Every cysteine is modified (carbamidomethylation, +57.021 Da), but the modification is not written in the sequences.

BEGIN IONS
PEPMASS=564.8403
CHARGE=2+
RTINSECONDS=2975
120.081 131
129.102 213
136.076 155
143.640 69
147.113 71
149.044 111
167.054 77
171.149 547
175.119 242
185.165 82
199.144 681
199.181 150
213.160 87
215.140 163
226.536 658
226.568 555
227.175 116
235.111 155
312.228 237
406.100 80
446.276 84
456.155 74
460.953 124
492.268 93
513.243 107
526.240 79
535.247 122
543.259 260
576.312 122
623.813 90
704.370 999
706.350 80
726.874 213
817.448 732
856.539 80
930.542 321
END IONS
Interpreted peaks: 175.119 = y1 +R | 576.312 = y6 | 704.370 = y8 +GA | 817.448 = y9 +L | 930.542 = y10 +I | 199.144 = b2 +VV | 312.228 = b3 +I | 171.149 = a2 | 185.165 = VI-CO internal | 199.181 = IL-CO internal | 213.160 = VI internal | 227.175 = IL internal
Sequence: VVILGASSGIGR
Certainty: very likely
Alternatives: nothing close
PTMs: none
Molecular formula: C49H89N15O15
Precursor error: -0.2 ppm
Bonds covered: 5 of 11
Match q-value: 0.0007
Neutral mass: 1127.666 Da
Stretches of unproven order: G5-A6, S7-G11

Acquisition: The sample was prepared from Fomitopsis pinicola. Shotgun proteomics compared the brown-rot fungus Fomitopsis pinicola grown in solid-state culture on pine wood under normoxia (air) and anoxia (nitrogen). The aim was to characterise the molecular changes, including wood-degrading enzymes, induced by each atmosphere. Digestion protease: trypsin. The peptides were measured on Orbitrap Exploris 480.